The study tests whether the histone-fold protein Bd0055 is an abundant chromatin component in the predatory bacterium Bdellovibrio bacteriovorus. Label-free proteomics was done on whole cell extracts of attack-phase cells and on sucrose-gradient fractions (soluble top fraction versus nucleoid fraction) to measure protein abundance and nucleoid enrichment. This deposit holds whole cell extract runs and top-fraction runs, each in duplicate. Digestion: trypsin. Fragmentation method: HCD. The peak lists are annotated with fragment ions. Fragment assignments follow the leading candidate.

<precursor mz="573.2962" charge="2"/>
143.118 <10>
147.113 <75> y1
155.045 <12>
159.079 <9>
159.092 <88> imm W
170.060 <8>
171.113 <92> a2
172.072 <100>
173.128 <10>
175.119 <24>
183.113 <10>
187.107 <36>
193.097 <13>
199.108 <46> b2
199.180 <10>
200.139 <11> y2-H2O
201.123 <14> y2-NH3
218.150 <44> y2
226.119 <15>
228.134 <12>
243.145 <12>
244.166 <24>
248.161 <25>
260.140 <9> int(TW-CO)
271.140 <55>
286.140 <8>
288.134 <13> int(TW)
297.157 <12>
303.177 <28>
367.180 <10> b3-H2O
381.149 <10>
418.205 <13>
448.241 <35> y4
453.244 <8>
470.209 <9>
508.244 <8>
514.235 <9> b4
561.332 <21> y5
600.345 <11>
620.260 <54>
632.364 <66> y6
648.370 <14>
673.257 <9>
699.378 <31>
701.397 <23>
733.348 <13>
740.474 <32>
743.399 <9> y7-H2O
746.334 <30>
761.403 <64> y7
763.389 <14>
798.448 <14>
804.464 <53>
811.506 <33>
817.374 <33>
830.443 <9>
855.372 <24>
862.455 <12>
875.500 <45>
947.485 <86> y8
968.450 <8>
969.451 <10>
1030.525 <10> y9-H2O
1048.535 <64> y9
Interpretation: PTWEALTEAK, 99%
Mods: none; Molecular formula: C52H80N12O17; Calculated monoisotopic mass: 1144.5764 Da; Intensity explained: 44%; Bond coverage: 8 of 9; Residues the ladder does not order: T7-E8